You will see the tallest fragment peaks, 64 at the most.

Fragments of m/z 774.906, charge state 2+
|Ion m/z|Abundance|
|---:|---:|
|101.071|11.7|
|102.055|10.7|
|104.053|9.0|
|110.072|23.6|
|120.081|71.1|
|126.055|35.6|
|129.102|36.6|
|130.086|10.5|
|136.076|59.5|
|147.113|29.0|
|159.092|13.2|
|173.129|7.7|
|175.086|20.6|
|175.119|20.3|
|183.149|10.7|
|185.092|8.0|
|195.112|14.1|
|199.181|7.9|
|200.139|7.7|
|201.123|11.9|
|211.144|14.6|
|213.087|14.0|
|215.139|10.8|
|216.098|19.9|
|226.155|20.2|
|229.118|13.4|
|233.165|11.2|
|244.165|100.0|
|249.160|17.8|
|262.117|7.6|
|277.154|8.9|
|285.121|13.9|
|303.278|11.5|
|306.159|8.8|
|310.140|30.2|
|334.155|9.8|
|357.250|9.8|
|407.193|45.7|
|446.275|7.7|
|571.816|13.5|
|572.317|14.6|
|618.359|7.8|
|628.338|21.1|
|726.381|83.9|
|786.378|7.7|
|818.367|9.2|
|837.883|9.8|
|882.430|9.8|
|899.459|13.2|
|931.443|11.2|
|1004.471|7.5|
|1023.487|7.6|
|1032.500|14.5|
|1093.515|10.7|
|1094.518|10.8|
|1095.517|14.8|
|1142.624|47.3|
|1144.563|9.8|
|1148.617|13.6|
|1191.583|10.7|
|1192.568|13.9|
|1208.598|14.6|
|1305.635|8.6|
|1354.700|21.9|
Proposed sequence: PPPDPGEQIFNLPK, probability 99%
PTMs: none
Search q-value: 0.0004
From protein: Microtubule-associated protein RP/EB family member 2 (MAPRE2, Q15555)
Protein positions: 180-193
Measured neutral mass: 1547.797 Da
Peptide ends: one end was not made by the enzyme
Stretches of unproven order: P3-D4, P5-Q8, F10-N11
Marked peaks: y2 = 244.165; y13++ = 726.381; imm(F) = 120.081; y10 = 1142.624; b4 = 407.193; y1-H2O = 129.102; internal PPD = 310.140; y1 = 147.113; y12 = 1354.700; y2-H2O = 226.155; y10++ isotope = 572.317; internal LP = 211.144; b2 = 195.112; internal PD = 213.087; b11 = 1192.568; y10++ = 571.816; imm(Q) = 101.071; b9 = 931.443; imm(E) = 102.055; internal LP-CO = 183.149; y1-NH3 = 130.086; y3 = 357.250; b8 = 818.367; b12 = 1305.635; internal PD-CO = 185.092; y5 = 618.359; internal FN = 262.117

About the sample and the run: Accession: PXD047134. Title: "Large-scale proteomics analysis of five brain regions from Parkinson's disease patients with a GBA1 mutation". The sample under study is from Homo sapiens. Sample conditions: material: brain tissue; clinical group: idiopathic Parkinson's disease. The proteins underwent trypsin digestion. Which instrument and fragmentation? Q Exactive HF and HCD.